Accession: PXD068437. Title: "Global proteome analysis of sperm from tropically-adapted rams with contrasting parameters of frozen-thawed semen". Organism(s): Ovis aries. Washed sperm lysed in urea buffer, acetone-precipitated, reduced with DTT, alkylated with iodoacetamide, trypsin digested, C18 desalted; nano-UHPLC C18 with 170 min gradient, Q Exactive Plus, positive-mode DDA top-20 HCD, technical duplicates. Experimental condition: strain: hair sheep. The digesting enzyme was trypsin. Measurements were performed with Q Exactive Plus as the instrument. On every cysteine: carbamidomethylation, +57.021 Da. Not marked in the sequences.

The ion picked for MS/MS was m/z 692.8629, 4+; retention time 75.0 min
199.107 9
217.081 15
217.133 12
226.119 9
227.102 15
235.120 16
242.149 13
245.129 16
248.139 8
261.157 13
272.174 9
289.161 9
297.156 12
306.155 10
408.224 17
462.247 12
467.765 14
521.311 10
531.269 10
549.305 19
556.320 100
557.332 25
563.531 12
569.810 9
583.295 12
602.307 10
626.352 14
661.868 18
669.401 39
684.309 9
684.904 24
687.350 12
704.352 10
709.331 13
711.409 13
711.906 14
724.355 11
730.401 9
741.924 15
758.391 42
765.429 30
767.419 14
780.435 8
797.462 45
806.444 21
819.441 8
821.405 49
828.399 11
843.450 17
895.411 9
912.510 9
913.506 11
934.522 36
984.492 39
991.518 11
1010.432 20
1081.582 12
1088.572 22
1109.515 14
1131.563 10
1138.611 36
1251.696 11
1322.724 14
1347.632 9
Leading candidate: GVAPHPQAPEFSEVALGFHQLPGIGGR (very high)
Mods: none
Bond coverage: 15 of 26
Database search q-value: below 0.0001
Source protein: Uncharacterized protein (IQCN, A0AC11ESG5)
Location: 2081-2107
Species: Ovis aries
Interpreted peaks: internal PE-CO 199.11 | internal SE 217.08 | internal PQ 226.12 | internal PE 227.10 | internal PH 235.12 | internal QL 242.15 | y3 289.16 | internal PQA 297.16 | internal APH 306.16 | b5 462.25 | y9^2 467.77 | internal PHPQA 531.27 | y6 556.32 | y11^2 569.81 | y12^2 626.35 | y13^2 661.87 | y7 669.40 | b7 687.35 | y14^2 711.41 | y14^2 13C 711.91 | a8 730.40 | b8 758.39 | y15-NH3^2 767.42 | y8-NH3 780.44 | y8 797.46 | y16^2 819.44 | y9 934.52 | b10 984.49 | y10 1081.58 | b11 1131.56 | y11 1138.61 | y12 1251.70 | y13 1322.72 | b13 1347.63